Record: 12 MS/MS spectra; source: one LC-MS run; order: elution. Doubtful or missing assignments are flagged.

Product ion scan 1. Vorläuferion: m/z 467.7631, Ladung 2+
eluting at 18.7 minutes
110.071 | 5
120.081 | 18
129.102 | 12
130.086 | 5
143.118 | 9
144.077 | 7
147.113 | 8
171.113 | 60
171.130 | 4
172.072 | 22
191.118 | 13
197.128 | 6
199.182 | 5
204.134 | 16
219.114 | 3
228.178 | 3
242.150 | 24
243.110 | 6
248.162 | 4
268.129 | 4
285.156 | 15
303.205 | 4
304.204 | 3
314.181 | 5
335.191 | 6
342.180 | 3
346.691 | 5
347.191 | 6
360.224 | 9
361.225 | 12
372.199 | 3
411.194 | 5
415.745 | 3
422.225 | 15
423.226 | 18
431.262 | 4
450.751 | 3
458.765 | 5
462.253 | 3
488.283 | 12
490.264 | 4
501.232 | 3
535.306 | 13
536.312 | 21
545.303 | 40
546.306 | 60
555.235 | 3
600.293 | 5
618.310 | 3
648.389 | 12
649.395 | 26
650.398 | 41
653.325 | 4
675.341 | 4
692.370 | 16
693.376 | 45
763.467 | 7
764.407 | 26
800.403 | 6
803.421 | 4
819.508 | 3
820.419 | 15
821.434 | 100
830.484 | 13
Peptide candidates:
- IGAFGGAGVGK at M+1 [high, 90%]
Peak identities: 120.081 imm F, 129.102 y1-H2O+, 130.086 y1-NH3+, 143.118 a2+, 147.113 y1+, 171.113 b2+, 204.134 y2+, 242.150 b3+, 243.110 int(GGAG), 303.205 y3+, 346.691 y8++, 347.191 y8++ 13C, 360.224 y4+, 431.262 y5+, 488.283 y6+, 545.303 y7+, 546.306 y7+ 13C, 675.341 y8-NH3+, 692.370 y8+, 693.376 y8+ 13C
Likely co-fragmented peptide: NGLLISSTK (2+, m/z 466.77): 172.072 b2+, 248.162 y2+, 285.156 b3+, 335.191 y3+, 422.225 y4+, 535.306 y5+, 648.389 y6+

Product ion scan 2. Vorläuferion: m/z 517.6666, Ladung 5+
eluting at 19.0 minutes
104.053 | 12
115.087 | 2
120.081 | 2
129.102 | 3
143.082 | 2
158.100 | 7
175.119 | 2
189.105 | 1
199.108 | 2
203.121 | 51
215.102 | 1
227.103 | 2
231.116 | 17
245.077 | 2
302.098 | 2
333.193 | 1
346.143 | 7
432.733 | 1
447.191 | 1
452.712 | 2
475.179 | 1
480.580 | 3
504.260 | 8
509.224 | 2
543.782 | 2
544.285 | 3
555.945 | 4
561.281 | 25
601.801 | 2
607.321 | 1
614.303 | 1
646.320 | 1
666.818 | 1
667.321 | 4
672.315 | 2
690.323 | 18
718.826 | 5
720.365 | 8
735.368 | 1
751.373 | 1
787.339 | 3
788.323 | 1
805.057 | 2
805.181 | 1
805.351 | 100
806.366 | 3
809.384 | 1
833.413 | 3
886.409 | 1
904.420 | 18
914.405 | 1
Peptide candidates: unidentified

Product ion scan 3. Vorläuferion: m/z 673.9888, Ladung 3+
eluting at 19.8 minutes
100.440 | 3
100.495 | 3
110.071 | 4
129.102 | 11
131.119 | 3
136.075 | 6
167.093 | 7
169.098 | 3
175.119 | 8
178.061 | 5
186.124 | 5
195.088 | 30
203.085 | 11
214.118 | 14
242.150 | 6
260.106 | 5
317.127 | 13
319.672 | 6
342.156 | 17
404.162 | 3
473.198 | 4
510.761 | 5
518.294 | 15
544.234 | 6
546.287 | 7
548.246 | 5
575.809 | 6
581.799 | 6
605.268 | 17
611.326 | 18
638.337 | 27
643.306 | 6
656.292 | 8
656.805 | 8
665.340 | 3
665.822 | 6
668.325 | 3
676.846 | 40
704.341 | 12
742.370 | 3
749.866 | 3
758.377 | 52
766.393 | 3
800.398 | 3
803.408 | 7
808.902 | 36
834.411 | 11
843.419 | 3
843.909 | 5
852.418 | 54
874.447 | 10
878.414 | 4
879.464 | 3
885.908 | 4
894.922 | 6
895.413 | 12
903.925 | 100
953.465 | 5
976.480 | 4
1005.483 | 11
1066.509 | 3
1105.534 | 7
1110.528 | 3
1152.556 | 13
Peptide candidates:
- GGVCSTYMADRLQPGHTAR [very high, 99%]
Peak identities: 110.071 imm H, 136.075 imm Y, 167.093 int(GH-CO), 175.119 y1+, 186.124 a3+, 195.088 int(GH), 203.085 int(VC), 214.118 b3+, 242.150 int(LQ), 260.106 int(GVC), 317.127 b4+, 319.672 y6++, 404.162 b5+, 518.294 y9++, 575.809 y10++, 611.326 y11++, 638.337 y6+, 676.846 y12++, 749.866 y13-NH3++, 758.377 y13++, 766.393 y7+, 808.902 y14++, 843.419 y15-H2O++, 843.909 y15-NH3++, 852.418 y15++, 894.922 y16-H2O++, 895.413 y16-NH3++, 903.925 y16++, 953.465 y17++

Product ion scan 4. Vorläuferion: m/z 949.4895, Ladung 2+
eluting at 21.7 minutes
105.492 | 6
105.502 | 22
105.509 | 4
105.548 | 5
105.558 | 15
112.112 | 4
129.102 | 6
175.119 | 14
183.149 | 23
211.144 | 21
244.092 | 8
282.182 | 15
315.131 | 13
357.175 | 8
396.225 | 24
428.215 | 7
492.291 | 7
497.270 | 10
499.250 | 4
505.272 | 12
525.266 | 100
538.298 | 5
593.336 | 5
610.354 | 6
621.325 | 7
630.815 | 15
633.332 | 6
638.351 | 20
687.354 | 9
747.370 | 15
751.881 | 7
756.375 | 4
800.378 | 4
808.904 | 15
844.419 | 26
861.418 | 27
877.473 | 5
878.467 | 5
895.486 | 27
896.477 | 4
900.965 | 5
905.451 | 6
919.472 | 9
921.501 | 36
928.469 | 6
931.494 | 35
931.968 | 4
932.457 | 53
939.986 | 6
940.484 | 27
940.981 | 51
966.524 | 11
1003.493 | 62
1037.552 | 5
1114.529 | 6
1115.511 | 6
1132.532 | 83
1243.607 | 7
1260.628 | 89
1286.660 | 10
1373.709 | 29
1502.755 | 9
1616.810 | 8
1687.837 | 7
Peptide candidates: no confident match

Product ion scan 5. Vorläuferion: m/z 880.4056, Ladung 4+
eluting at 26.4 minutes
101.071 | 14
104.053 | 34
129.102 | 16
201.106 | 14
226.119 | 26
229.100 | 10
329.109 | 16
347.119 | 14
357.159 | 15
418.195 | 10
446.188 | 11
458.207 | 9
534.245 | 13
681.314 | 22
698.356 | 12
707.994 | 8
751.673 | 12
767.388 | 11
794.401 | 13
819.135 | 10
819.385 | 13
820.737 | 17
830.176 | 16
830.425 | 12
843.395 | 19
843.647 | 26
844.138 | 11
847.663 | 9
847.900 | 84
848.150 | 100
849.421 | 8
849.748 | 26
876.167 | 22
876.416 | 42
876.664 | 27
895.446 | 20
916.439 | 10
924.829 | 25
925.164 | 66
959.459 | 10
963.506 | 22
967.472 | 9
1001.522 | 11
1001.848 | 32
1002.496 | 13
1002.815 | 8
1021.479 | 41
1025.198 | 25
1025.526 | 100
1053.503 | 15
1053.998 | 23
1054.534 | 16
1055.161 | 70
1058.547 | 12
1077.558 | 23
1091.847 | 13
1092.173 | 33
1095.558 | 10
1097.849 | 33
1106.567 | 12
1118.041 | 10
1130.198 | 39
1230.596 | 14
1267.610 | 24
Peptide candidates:
- MPQTGEEAESPQKGDSWQHKGDTVTLFMNGGR [high, 90%]
Peak identities: 101.071 imm Q, 104.053 imm M, 201.106 a2+, 229.100 b2+, 357.159 b3+, 458.207 b4+, 534.245 y5+, 681.314 y6+, 698.356 y13++, 794.401 y7+, 895.446 y8+, 967.472 y17++, 1053.503 y19++, 1053.998 y19++ 13C, 1077.558 y10-H2O+, 1095.558 y10+, 1267.610 y12+

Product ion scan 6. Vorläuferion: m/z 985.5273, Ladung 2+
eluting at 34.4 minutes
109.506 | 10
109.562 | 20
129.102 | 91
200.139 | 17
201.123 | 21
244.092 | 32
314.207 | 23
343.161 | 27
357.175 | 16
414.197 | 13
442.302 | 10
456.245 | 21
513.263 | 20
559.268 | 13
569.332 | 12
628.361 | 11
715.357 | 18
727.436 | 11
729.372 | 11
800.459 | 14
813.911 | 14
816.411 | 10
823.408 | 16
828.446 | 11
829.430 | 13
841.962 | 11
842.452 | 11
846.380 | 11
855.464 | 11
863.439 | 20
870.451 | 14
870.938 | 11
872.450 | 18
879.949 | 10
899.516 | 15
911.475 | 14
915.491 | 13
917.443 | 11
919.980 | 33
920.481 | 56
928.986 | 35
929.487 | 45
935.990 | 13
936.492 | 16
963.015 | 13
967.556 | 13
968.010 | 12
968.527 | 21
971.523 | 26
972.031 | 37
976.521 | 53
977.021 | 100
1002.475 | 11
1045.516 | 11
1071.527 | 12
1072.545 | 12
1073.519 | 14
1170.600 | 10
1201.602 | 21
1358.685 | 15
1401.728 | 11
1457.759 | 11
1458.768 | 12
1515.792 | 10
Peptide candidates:
- FLKFYSTAAELSHASLGK [low, 50%]
- PGTSLPGIFEPSRPEKEK at M+1 [very low, 15%]
Another sequence also explains some of the peaks.
Peak identities for the leading candidate: 129.102 y1-H2O+, 870.451 b7-NH3+, 976.521 precursor-H2O++, 977.021 precursor-NH3++, 1358.685 b12+

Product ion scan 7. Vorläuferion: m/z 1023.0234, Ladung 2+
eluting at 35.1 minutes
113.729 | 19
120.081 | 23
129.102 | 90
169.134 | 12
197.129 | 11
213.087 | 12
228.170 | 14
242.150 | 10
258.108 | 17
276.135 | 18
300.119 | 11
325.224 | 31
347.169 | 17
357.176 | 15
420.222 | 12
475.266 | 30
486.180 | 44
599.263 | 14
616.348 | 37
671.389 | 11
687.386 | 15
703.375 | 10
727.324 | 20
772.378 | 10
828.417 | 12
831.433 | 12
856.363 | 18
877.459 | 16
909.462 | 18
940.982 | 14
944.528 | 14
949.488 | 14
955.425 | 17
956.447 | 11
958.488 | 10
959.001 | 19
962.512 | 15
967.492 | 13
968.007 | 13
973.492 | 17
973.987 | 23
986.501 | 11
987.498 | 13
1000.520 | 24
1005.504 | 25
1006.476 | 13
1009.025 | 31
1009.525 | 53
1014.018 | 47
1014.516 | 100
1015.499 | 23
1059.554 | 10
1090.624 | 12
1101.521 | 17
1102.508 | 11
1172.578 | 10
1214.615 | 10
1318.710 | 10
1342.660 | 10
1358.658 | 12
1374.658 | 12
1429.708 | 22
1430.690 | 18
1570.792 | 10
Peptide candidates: not identified

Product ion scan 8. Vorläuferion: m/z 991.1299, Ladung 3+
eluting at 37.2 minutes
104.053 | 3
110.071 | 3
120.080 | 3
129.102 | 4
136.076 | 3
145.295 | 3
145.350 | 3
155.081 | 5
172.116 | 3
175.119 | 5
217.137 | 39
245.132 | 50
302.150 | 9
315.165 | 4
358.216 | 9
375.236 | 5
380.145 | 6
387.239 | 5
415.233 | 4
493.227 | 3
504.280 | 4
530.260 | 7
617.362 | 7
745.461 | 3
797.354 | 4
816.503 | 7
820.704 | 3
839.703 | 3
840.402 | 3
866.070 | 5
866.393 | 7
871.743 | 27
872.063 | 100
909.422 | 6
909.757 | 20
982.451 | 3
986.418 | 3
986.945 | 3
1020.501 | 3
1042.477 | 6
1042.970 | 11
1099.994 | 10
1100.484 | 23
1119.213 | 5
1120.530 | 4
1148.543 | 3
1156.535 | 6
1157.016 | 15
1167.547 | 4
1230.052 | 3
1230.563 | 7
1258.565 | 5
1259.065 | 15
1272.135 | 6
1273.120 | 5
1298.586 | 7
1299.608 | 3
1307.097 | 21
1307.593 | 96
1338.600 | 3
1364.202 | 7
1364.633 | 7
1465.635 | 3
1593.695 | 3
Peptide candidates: no reliable match

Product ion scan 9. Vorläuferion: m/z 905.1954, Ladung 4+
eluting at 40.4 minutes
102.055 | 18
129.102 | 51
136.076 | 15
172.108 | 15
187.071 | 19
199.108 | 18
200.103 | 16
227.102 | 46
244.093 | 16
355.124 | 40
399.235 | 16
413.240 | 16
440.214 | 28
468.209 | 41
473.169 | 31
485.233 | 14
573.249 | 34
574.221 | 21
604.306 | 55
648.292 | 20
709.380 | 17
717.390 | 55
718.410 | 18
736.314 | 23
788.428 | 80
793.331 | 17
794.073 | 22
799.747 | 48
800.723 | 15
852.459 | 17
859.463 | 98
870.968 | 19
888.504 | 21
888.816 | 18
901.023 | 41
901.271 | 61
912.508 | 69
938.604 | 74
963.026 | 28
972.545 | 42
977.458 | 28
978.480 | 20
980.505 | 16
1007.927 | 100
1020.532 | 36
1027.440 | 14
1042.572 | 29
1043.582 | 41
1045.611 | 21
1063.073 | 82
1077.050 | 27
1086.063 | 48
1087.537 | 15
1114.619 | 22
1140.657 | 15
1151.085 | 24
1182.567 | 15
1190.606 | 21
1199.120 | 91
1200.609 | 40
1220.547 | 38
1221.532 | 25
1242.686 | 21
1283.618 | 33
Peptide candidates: unidentified

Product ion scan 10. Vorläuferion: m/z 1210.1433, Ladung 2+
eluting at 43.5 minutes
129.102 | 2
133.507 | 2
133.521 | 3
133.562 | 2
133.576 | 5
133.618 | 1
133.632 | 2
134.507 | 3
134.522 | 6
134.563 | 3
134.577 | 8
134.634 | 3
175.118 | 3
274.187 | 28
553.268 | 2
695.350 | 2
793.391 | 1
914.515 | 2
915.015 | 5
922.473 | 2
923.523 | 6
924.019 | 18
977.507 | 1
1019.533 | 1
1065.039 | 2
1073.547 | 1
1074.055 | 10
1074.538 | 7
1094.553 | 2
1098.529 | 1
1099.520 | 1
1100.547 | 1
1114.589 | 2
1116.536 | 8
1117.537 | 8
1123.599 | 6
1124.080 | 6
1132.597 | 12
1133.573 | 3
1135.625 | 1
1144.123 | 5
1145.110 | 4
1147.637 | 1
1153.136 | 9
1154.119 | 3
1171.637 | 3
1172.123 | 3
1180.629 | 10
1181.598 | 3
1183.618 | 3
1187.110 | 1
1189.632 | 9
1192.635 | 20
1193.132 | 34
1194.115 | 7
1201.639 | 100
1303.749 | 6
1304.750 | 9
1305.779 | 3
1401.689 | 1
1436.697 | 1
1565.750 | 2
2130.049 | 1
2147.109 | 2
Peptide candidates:
- DLMVDRSALDRIIAAGGYIDVR [low, 60%]
Peak identities: 175.118 y1+, 274.187 y2+, 914.515 y17-H2O++, 915.015 y17-NH3++, 923.523 y17++, 1065.039 b20-NH3++, 1073.547 b20++, 1098.529 b10-H2O+, 1099.520 b10-NH3+, 1114.589 b21-NH3++, 1116.536 b10+, 1117.537 b10+ 13C, 1144.123 y21-NH3++, 1147.637 y11+, 1201.639 precursor-NH3++, 1303.749 y12+, 1304.750 y12+ 13C

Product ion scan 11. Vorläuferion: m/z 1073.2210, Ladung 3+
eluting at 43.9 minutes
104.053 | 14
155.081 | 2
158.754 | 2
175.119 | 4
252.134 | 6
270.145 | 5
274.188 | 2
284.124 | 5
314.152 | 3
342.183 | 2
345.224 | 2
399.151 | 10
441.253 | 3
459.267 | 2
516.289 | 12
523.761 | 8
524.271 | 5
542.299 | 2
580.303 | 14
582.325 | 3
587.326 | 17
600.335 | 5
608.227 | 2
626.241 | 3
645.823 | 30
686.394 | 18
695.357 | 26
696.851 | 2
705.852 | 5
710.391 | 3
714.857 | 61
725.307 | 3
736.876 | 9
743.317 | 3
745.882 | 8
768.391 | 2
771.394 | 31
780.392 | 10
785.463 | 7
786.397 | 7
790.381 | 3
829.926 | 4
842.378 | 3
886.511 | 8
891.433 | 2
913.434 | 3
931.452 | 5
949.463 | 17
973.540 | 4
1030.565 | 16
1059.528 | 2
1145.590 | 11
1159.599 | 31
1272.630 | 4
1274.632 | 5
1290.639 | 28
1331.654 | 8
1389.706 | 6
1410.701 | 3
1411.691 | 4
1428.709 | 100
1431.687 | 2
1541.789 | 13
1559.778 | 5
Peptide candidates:
- VGIGSSVGEYPLMVTSVLPGEDGSTVVAGNAVR [very high, 99%]
Peak identities: 104.053 imm M, 155.081 int(PG), 175.119 y1+, 274.188 y2+, 284.124 int(PGE), 342.183 int(PLM), 345.224 y3+, 399.151 int(PGED), 441.253 y4-H2O+, 459.267 y4+, 516.289 y5+, 542.299 int(PLMVT), 582.325 b7-H2O+, 587.326 y6+, 600.335 b7+, 686.394 y7+, 705.852 y15-H2O++, 714.857 y15++, 768.391 b9-H2O+, 771.394 y16++, 785.463 y8+, 786.397 b9+, 886.511 y9+, 931.452 b10-H2O+, 949.463 b10+, 973.540 y10+, 1030.565 y11+, 1145.590 y12+, 1159.599 b12+, 1272.630 b13-H2O+, 1274.632 y13+, 1290.639 b13+, 1331.654 y14+, 1389.706 b14+, 1410.701 y15-H2O+, 1411.691 y15-NH3+, 1428.709 y15+, 1541.789 y16+, 1559.778 y32++

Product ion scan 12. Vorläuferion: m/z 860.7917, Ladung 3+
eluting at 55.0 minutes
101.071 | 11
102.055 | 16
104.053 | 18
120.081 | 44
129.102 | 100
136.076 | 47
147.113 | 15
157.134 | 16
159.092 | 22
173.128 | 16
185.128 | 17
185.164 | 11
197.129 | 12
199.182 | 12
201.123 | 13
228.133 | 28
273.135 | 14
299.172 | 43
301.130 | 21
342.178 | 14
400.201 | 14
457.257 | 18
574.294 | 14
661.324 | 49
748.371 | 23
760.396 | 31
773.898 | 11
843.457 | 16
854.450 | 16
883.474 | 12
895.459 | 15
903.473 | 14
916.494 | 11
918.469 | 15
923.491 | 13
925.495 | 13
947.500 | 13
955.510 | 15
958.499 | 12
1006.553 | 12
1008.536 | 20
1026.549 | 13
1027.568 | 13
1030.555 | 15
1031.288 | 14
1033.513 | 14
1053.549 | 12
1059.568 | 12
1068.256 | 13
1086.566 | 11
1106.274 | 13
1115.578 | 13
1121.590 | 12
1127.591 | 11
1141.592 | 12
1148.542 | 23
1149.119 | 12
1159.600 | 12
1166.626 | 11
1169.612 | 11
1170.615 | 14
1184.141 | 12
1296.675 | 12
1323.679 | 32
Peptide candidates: not identified

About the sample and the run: Origin (species): Akkermansia muciniphila ATCC BAA-835. Cell pellets lysed by sonication in Tris buffer, proteins reduced, alkylated and trypsin digested; peptides analysed by nanoLC-MS/MS on an nLC1000 with an Orbitrap Exploris 480. For digestion, trypsin was used. Instrument: Orbitrap Exploris 480, HCD.